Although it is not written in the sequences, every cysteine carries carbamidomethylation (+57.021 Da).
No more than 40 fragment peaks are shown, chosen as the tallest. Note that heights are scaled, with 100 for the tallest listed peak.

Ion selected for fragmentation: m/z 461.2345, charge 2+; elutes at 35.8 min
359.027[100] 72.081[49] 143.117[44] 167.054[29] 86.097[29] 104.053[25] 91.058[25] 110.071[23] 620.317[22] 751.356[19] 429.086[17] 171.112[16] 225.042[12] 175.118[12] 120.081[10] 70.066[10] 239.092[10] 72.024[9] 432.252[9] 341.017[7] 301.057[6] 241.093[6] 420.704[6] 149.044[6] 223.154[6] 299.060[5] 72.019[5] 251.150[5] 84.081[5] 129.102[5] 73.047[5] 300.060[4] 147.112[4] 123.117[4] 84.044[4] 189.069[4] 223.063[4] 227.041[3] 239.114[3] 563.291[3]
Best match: AVMGMGISR [high, 99%]
Formula: C37H68N12O11S2 | Calculated monoisotopic mass: 920.4572 Da | Mass error: -3.0 ppm | Cleavages seen: 5 of 8 | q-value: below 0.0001 | Source protein: Cell division protein FtsZ (ftsZ, A0A0K2G883) | Location: 224-232 | Observed mass: 920.454 Da | Residues whose order the peaks leave open: A1-V2, G6-S8
Marked peaks:
y1	175.12
y4	432.25
y5	563.29
y6	620.32
y7	751.36
b2	171.11
a2	143.12
imm(V)	72.08
imm(L/I)	86.10
imm(M)	104.05

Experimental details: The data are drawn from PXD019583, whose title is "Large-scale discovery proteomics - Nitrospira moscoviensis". Sample source (organism): Nitrospira moscoviensis. Recorded for this sample: run type: fraction series; strain: M-1; genome: NZ_CP011801.1; material: cells; medium: NOB mineral salts medium with nitrite; setting: membrane bioreactor, steady state; extract: soluble protein fraction, high pH reversed-phase fractionated; fraction: high pH fraction 8. The peptides result from digestion with trypsin. Tandem mass spectra were obtained on Q Exactive.